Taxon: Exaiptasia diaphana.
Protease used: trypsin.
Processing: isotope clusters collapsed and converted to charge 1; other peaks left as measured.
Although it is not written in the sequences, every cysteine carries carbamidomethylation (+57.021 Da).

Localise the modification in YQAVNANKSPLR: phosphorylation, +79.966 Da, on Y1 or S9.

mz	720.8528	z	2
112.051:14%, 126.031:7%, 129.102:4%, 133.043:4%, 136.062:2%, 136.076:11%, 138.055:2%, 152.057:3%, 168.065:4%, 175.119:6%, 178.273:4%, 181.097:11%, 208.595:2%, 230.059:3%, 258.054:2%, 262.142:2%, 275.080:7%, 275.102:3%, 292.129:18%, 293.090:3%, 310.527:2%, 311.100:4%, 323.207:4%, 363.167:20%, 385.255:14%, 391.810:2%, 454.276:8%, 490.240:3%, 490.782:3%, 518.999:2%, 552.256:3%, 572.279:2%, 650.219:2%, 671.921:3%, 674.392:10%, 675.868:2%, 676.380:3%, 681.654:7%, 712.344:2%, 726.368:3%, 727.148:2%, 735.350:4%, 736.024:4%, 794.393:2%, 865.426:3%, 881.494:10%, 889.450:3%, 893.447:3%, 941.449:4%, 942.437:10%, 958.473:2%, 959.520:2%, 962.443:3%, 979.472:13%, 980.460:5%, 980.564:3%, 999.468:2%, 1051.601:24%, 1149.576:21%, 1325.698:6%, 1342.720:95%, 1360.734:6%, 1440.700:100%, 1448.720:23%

On the basis of b2 at 292.129, b3 at 363.167 and y10 at 1149.576, the site that fits is S9, not Y1. Result: site S9, YQAVNANKS(ph)PLR.

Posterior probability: 99%
Peak annotations: 136.076 = imm(Y), 175.119 = y1, 275.102 = b2-NH3, 292.129 = b2, 363.167 = b3, 385.255 = y3, 454.276 = y4-H3PO4, 490.240 = y8 2+, 490.782 = y9-H3PO4 2+, 552.256 = y4, 712.344 = precursor-NH3 2+, 794.393 = y6, 865.426 = y7, 881.494 = y8-H3PO4, 889.450 = b8, 958.473 = b9-H3PO4, 962.443 = y8-NH3, 979.472 = y8, 980.564 = y9-H3PO4, 1051.601 = y10-H3PO4, 1149.576 = y10, 1440.700 = precursor